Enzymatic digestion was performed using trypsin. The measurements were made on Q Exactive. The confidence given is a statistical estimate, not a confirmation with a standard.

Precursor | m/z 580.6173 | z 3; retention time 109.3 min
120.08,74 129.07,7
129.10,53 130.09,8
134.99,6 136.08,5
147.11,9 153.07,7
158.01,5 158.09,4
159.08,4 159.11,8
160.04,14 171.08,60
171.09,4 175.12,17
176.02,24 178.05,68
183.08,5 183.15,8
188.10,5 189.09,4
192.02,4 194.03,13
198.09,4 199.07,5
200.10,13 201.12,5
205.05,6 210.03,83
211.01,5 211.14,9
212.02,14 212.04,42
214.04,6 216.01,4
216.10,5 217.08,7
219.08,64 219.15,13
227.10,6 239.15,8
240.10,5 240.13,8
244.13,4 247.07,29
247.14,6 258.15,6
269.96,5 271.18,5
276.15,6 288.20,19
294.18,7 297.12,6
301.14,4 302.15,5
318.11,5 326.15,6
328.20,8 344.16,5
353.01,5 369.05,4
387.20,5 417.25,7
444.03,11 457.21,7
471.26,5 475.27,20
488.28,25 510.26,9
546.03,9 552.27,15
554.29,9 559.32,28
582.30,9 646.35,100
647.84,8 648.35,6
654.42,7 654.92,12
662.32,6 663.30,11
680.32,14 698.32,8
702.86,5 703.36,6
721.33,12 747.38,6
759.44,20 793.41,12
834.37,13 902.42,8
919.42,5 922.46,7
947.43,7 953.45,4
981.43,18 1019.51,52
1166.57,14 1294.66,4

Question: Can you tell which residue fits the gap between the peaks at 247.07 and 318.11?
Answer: A gap of 71.04 fits alanine (A), residue mass 71.04.

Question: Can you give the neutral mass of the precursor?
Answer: By the relation M = (m/z − 1.00728) × 3, M is 1738.830 Da.

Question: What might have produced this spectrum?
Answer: {"DMAQKFPEIQFEEK": "firm"}

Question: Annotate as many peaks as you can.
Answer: 120.08: immonium F, 219.08: a(2), 129.10: y(1)-H2O, 1019.51: y(8), 247.07: b(2), 475.27: int(AQKF), 552.27: y(4), 1166.57: y(9), 680.32: y(5), 721.33: b(6), 793.41: y(6), 663.30: y(5)-NH3, 147.11: y(1), 510.26: y(8) 2+, 130.09: y(1)-NH3, 647.84: y(10) 2+, 328.20: int(AQK), 922.46: y(7), 947.43: b(8), 662.32: y(5)-H2O, 747.38: y(12) 2+, 258.15: y(2)-H2O, 703.36: y(11)-NH3 2+, 276.15: y(2), 318.11: b(3), 702.86: y(11)-H2O 2+, 1294.66: y(10)